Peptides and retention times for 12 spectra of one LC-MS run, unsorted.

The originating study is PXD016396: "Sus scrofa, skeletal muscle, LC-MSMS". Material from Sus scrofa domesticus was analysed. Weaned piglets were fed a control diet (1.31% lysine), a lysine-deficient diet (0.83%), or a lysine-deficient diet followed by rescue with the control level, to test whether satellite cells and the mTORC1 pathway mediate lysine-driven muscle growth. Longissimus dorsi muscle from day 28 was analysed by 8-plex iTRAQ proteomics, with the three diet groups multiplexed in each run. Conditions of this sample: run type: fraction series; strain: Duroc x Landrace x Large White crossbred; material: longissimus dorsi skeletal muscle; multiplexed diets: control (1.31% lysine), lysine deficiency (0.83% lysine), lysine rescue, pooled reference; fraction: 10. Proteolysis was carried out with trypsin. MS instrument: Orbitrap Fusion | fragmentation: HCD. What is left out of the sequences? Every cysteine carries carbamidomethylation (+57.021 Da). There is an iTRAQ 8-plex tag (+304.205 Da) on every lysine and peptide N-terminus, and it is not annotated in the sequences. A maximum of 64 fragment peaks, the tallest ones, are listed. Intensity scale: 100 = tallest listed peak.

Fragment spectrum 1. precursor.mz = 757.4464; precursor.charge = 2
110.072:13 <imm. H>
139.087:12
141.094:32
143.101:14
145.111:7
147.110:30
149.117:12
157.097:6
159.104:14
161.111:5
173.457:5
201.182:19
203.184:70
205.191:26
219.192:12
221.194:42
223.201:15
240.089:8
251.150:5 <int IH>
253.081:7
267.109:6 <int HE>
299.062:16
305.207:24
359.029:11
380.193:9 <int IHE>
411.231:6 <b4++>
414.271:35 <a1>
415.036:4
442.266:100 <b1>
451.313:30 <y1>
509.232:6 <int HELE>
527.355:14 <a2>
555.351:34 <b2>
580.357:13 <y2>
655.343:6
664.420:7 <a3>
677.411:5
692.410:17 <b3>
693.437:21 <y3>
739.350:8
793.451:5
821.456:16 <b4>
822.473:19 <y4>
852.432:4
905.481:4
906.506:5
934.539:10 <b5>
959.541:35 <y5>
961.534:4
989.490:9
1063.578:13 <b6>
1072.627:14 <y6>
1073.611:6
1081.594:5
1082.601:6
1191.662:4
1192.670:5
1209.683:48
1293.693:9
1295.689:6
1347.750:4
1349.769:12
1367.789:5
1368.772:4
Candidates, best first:
* HIHELEK, 99%
Recorded at 18.8 min

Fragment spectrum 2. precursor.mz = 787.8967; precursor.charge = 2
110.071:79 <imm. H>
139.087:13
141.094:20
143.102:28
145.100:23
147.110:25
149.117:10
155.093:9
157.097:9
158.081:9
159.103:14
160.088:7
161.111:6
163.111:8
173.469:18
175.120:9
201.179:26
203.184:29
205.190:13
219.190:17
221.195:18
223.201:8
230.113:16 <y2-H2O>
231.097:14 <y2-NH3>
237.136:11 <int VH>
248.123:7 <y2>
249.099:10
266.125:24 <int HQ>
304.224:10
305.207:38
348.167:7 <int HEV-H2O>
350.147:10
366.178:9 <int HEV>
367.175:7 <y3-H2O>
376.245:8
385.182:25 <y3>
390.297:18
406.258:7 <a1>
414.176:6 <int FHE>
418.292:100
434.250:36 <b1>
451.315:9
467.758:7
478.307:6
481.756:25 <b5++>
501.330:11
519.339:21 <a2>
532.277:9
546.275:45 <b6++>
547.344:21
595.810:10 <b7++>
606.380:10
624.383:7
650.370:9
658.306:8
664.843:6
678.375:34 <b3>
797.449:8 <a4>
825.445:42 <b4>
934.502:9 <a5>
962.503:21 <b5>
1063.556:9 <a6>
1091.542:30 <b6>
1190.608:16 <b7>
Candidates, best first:
* ELMFHEVHQT, 99%
Recorded at 38.2 min

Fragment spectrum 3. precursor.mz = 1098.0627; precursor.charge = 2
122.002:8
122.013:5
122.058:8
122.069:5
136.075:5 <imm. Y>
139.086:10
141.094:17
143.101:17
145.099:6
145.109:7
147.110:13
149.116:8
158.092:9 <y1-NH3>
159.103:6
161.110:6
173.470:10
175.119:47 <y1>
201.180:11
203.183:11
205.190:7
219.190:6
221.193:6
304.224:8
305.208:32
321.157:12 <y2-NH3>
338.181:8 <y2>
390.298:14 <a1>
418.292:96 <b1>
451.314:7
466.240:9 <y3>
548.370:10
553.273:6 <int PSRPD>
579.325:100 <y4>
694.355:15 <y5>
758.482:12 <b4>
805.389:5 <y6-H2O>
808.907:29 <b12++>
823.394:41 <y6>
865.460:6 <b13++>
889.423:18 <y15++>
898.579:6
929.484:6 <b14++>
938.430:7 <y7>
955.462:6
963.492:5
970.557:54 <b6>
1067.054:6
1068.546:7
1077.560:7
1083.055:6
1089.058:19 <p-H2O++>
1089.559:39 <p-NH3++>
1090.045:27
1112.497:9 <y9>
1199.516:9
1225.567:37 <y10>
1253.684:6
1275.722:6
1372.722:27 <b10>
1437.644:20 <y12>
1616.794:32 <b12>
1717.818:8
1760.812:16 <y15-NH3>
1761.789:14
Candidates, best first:
* IPSRPDISSDEDIQYR, 99%
Recorded at 44.6 min

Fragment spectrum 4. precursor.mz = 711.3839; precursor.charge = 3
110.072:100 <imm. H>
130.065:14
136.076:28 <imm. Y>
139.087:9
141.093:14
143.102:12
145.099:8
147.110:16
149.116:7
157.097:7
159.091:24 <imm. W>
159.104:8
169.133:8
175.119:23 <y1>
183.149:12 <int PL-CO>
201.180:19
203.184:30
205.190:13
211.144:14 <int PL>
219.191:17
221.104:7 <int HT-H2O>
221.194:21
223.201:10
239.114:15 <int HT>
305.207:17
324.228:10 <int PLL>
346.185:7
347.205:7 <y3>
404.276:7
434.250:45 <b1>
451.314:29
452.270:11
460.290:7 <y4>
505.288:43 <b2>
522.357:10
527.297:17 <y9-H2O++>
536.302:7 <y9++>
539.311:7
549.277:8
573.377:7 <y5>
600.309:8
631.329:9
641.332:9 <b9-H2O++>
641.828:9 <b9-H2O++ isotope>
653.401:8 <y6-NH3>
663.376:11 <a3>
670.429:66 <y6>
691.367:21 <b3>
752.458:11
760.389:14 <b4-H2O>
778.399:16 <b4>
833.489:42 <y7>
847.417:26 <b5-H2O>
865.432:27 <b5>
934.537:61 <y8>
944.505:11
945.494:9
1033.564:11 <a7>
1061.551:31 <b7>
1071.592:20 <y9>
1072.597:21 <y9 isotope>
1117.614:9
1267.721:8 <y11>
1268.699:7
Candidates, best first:
* EAWSSPVHTYPLLATR, 99%
Recorded at 53.6 min

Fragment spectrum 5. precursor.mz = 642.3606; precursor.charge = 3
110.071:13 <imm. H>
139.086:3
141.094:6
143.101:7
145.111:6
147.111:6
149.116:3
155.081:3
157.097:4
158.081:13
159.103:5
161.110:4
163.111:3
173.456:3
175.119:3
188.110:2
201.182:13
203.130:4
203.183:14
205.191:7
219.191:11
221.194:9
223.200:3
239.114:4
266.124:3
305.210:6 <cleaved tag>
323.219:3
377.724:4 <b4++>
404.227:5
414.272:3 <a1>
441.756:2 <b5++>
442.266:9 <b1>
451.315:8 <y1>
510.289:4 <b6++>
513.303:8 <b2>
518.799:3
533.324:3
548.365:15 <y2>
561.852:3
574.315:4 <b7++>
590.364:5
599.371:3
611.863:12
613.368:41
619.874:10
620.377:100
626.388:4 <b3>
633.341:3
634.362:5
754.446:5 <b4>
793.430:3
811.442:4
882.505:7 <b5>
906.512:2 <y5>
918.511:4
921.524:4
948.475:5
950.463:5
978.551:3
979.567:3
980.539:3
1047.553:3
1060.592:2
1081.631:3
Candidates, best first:
* HALQQHQETPK, 99%
Recorded at 13.4 min

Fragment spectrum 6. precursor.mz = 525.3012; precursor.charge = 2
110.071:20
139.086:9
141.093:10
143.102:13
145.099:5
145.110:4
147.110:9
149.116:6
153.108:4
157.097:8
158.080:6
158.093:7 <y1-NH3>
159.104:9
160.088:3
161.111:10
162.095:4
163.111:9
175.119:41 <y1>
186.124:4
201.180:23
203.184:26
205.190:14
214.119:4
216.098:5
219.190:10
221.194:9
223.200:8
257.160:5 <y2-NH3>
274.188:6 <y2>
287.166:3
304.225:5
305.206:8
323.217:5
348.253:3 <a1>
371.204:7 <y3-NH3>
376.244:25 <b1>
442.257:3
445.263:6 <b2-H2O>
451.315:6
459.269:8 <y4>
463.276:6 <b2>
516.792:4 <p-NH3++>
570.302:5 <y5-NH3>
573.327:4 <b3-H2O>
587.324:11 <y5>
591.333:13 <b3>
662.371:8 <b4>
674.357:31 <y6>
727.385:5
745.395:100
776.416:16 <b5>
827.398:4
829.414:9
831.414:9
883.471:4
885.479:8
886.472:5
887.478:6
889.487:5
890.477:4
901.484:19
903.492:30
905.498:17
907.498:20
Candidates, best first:
* ASQANVR, 99%
Recorded at 12.3 min

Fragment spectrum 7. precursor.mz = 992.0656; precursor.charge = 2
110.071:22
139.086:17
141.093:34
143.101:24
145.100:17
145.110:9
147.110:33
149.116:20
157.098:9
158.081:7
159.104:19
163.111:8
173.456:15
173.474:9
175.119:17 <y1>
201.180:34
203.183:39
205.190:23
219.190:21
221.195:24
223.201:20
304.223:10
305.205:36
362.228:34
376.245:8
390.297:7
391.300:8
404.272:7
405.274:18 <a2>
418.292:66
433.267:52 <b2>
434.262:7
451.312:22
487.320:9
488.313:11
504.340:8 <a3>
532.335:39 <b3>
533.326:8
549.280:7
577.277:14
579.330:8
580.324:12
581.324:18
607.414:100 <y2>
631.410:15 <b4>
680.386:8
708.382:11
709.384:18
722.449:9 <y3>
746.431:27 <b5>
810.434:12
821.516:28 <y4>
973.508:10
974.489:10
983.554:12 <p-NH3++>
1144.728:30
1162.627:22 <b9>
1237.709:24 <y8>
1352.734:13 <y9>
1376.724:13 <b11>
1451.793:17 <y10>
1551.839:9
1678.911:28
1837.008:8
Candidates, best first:
* GAVVDTSLDVDKR, 99%
Recorded at 37.7 min

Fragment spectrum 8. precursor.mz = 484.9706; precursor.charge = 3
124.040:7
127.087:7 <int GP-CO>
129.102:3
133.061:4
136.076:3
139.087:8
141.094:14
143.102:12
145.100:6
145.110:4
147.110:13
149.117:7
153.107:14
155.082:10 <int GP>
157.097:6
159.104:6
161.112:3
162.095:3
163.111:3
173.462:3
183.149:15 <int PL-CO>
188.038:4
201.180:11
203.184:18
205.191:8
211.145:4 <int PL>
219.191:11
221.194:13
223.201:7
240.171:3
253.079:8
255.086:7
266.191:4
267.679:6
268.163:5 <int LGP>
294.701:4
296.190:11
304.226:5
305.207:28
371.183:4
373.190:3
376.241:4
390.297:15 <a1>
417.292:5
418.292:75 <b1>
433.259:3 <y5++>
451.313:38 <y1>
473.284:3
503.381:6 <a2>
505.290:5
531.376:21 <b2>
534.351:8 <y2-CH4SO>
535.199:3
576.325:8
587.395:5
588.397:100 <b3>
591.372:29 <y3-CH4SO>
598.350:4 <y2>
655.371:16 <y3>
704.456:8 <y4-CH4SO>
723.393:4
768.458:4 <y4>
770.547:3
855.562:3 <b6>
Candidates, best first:
* LLGPLGM[+15.9949]K, 99%
Recorded at 50.2 min

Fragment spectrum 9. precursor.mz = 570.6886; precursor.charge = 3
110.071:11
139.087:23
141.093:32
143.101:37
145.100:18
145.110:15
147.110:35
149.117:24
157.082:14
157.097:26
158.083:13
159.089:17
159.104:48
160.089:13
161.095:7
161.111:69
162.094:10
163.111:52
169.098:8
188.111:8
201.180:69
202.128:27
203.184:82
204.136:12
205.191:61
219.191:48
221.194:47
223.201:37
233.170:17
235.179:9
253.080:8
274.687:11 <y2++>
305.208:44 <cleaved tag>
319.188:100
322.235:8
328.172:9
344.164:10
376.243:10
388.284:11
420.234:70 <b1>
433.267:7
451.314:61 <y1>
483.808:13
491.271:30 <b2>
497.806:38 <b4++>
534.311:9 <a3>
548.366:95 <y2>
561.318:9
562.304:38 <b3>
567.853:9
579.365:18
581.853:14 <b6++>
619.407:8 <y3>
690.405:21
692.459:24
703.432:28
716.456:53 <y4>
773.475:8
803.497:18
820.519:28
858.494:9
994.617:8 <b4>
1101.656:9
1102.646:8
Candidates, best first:
* DAAKPAPK, 99%
Recorded at 19.3 min

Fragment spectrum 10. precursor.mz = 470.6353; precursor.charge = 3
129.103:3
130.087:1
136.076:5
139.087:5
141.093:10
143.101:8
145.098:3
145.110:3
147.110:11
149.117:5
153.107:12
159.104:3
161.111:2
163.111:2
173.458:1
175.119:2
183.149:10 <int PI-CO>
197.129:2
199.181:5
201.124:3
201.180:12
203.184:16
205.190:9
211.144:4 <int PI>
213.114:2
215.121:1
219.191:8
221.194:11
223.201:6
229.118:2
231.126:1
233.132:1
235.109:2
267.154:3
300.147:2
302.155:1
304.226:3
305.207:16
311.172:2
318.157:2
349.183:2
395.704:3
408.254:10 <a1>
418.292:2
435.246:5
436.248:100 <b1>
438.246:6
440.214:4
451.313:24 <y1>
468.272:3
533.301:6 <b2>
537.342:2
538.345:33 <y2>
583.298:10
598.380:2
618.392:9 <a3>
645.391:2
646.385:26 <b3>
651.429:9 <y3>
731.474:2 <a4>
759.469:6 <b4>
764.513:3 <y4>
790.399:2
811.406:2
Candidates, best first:
* MPILISK, 99%
Recorded at 52.5 min

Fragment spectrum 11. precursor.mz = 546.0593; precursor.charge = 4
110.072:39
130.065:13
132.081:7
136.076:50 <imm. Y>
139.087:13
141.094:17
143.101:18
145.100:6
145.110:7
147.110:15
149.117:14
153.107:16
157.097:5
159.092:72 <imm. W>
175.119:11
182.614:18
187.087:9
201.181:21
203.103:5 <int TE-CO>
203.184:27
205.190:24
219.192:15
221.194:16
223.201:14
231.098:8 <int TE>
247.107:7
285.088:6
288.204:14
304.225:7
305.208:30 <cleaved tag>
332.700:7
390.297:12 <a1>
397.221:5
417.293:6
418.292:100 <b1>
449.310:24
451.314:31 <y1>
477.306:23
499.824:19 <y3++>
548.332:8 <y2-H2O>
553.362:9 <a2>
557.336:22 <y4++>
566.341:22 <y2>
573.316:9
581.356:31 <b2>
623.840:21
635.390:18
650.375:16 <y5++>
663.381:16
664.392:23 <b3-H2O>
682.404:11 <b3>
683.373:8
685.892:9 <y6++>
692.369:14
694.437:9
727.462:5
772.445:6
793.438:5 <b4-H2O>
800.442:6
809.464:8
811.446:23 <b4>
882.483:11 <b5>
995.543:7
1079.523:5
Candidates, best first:
* LYTEAWDKDK, 99%
Recorded at 45.0 min

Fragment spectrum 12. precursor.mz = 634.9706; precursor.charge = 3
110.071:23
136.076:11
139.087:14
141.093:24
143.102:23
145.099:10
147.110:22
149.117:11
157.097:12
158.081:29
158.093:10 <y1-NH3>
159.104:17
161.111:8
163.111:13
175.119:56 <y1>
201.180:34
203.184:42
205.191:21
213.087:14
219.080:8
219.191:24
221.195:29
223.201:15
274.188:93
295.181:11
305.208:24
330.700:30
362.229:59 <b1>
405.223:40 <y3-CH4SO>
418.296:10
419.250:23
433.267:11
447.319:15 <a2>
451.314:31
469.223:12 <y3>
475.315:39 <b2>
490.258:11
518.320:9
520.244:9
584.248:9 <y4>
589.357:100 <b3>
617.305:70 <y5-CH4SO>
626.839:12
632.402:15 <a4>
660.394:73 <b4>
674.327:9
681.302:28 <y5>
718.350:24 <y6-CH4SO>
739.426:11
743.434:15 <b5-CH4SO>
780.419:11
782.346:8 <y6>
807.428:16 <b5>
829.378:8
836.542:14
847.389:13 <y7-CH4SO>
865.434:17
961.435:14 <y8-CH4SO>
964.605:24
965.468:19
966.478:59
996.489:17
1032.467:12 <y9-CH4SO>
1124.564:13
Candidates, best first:
* GLNAM[+15.9949]ANETPDFM[+15.9949]R, 99%
Recorded at 39.8 min